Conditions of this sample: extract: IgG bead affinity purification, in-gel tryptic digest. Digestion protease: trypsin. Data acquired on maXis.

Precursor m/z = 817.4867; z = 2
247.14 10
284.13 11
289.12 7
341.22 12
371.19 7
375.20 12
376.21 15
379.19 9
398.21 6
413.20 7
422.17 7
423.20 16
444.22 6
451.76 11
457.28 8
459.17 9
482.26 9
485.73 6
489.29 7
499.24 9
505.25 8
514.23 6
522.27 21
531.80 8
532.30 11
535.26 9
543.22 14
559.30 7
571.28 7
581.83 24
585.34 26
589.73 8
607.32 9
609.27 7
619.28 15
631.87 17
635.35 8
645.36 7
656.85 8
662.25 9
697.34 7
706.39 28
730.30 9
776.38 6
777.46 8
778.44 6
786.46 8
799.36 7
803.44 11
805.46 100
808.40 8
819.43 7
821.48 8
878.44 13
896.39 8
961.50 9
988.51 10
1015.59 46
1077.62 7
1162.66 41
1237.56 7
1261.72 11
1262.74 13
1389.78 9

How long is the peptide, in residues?
It contains 15 residues.

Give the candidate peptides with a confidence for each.
VVIEHGAVPIFVQLL, 0.99

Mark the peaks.
341.22 = internal VQL, 375.20 = internal FVQ, 451.76 = b9++, 457.28 = internal VPIF, 581.83 = b11++, 585.34 = internal PIFVQ, 635.35 = b6+, 706.39 = b7+, 777.46 = a8+, 805.46 = b8+, 1015.59 = b10+, 1162.66 = b11+, 1261.72 = b12+, 1262.74 = b12+ iso1, 1389.78 = b13+

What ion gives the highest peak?
Peak m/z 805.46 -> b8+: the first 8 residues (VVIEHGAV), charge 1+.

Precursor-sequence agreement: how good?
The calculated m/z is 817.4874, so the error is -0.9 ppm.

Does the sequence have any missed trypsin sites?
None present.

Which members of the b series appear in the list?
b6, b7, b8, b9, b10, b11, b12 and b13.